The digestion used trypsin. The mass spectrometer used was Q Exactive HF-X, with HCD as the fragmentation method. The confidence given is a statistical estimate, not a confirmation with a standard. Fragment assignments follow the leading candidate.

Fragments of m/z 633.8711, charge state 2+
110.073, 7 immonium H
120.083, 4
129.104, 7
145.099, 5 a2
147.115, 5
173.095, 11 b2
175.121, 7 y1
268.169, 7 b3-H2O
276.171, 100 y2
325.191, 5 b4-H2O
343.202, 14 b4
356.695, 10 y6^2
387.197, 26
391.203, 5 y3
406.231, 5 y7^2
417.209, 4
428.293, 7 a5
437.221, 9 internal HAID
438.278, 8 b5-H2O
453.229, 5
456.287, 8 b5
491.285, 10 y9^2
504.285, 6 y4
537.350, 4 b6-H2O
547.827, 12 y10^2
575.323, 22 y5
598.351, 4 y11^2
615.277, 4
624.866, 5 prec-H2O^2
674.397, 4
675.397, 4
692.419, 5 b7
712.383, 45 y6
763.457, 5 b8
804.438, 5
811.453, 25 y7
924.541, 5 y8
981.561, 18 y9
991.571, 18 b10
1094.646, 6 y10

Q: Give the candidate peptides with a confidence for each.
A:
#1 ATLGLVHAIDTR | very strong

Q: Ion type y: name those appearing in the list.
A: y1, y2, y3, y4, y5, y6, y7, y8, y9, y10 and y11.